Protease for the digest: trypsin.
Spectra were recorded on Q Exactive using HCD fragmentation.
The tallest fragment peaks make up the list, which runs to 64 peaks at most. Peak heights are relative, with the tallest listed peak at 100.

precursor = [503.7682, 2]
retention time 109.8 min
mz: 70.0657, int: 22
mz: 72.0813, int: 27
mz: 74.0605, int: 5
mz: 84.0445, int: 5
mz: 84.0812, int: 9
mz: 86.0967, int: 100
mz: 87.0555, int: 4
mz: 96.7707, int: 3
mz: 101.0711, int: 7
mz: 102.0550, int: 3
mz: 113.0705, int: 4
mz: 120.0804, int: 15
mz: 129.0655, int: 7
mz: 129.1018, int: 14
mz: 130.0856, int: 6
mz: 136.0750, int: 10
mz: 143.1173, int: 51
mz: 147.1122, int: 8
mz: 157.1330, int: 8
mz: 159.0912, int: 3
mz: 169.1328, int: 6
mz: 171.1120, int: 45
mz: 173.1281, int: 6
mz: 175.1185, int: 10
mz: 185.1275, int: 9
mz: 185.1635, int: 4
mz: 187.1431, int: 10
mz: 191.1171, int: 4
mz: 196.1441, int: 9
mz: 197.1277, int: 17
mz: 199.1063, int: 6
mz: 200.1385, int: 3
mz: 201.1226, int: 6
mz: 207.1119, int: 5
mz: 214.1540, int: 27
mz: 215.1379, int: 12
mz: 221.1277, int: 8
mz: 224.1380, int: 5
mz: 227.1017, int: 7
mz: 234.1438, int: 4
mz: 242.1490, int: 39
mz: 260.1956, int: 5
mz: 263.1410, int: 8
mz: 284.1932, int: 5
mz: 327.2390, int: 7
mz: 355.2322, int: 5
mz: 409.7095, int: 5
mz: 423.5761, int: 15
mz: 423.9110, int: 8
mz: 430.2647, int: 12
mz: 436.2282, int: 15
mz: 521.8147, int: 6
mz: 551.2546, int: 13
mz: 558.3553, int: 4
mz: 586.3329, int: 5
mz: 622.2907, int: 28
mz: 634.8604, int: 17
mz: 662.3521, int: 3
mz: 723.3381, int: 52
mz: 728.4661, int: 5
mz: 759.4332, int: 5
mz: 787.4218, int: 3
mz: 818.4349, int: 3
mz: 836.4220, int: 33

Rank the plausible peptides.
1) AVITADGGFR (firm, 99%)

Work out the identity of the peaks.
m/z 86.0967: imm L/I
m/z 723.3381: y7
m/z 143.1173: a2
m/z 171.1120: b2
m/z 836.4220: y8
m/z 622.2907: y6
m/z 72.0813: imm V
m/z 197.1277: internal-IT-H2O
m/z 436.2282: y4
m/z 120.0804: imm F
m/z 551.2546: y5
m/z 215.1379: internal-IT
m/z 175.1185: y1
m/z 187.1431: internal-IT-CO
m/z 409.7095: y8-H2O²⁺
m/z 284.1932: b3
m/z 74.0605: imm T

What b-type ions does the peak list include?
b2 and b3.

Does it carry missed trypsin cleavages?
None present.

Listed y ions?
y1, y4, y5, y6, y7 and y8.

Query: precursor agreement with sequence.
Theoretical m/z = 503.7694, thus error = -2.5 ppm.